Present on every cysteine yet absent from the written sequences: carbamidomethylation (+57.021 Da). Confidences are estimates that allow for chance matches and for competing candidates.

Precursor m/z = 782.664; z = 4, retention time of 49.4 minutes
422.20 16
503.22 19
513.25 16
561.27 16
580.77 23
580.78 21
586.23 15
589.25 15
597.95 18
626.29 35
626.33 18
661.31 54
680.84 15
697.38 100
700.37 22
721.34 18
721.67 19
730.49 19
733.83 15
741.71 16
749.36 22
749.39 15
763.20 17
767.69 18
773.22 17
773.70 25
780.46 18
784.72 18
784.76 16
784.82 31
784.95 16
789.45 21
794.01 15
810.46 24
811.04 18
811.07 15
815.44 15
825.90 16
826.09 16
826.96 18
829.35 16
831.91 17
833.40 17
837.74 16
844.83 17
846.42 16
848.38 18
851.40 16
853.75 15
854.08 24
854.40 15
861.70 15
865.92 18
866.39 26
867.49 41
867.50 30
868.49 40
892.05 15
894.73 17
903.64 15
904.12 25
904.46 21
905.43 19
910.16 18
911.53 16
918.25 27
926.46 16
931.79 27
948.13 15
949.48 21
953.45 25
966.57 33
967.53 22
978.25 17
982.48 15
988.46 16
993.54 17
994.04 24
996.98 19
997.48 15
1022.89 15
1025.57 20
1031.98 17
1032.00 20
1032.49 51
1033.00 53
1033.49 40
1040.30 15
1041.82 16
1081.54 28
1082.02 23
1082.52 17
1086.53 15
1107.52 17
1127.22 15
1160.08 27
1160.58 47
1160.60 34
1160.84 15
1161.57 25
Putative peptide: RQLLDALGVVASEYRWKIYENGFSGQK, probability 0.99
Modifications: none | Calculated monoisotopic mass: 3126.6251 Da | Matched intensity: 18% | Neutral mass: 3126.627 Da | Stretches of unproven order: R1-D5, A11-K17, I18-Y19, E20-K27
Marked peaks:
  626.29 b5
  697.38 b6
  810.46 b7
  848.38 y8-18
  866.39 y8
  867.49 b8
  966.57 b9
  967.53 b9 iso1
  993.54 b17^2+
  1032.49 y17^2+
  1081.54 y18^2+

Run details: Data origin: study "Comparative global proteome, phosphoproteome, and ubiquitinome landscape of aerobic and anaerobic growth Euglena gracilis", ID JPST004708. Taxon: Euglena gracilis. Conditions of this sample: strain: NIES-48; material: cells; treatment: anaerobic (sealed, dark, no shaking, 2 days); medium: nitrogen-free modified Cramer-Myers medium pH 3.5; extract: K-epsilon-GG ubiquitin remnant peptide enrichment; method: timsTOF HT, 60 min gradient, DDA. Protein cleavage by trypsin. Fragment masses are of low resolution, good to about 0.5 m/z.